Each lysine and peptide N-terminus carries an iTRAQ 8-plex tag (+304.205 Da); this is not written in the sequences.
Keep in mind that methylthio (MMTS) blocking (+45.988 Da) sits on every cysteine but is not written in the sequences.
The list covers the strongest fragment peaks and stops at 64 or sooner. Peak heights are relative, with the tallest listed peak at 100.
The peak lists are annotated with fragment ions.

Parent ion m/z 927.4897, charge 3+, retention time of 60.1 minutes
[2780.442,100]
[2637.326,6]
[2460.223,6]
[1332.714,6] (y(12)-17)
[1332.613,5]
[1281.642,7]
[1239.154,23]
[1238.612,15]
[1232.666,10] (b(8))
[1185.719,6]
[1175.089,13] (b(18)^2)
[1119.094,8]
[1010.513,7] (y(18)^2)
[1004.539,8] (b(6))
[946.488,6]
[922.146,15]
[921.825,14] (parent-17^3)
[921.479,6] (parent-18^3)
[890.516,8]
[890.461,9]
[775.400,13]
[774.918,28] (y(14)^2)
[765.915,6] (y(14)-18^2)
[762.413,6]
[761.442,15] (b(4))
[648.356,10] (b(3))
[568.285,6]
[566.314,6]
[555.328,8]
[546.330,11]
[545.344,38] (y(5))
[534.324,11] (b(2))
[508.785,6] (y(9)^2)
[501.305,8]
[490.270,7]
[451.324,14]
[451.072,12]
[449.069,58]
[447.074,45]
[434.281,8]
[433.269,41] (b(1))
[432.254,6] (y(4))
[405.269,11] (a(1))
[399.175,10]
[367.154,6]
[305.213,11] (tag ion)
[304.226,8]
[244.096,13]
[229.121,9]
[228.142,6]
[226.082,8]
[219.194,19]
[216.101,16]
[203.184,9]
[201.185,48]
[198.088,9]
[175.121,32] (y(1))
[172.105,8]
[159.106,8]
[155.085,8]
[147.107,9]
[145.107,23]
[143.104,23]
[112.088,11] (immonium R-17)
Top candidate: QTNLENLDQAFSVAERDLGVTR [probable]
Modified residues: only the fixed ones | Formula: C111[13C]7H194N35[15N]O41 | Monoisotopic mass: 2779.4407 Da | Backbone bonds with an ion: 10 of 21 | Protein: Plectin (PLEC, Q15149) | Taxon: Homo sapiens | Order not shown by the fragments: E5-N6, L7-D8, Q9-V13, A14-D17, G19-T21

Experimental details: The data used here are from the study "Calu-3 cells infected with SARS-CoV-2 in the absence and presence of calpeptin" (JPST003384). The sample originates from Homo sapiens. Recorded for this sample: strain: Calu-3; material: cells. The proteins were cleaved with trypsin. Analysis was carried out on TripleTOF 5600.